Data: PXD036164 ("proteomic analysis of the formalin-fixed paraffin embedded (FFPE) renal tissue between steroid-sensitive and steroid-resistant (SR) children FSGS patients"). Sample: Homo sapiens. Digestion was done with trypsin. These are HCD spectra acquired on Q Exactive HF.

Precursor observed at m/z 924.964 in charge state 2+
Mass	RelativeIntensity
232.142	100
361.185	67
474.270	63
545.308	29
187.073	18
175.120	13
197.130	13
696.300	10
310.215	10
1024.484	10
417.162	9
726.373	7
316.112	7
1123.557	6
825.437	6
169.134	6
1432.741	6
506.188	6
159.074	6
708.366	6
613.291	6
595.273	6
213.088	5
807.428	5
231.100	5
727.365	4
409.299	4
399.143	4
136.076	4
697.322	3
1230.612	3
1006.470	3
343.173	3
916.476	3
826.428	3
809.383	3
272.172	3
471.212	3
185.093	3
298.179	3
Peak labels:
159.07	a2
169.13	int PV-CO
175.12	y1
187.07	b2
197.13	int PV
213.09	int ET-H2O
231.10	int ET
232.14	y2
298.18	int TPV
310.22	int PVI
316.11	b3
343.17	y3-H2O
361.19	y3
399.14	b4-H2O
417.16	b4
474.27	y4
545.31	y5
595.27	b6-H2O
613.29	b6
696.30	y6
708.37	b7-H2O
726.37	b7
807.43	b8-H2O
809.38	y7
825.44	b8
1006.47	y10-H2O
1024.48	y10
1123.56	y11
1432.74	y14
Putative IDs:
1) GEETPVIVGSALC[Trioxidation]ALEGR: 0.90
Backbone bonds with an ion: 13 of 17
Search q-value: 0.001
Source protein: Elongation factor Tu, mitochondrial (TUFM, P49411)
Position in protein: 213-230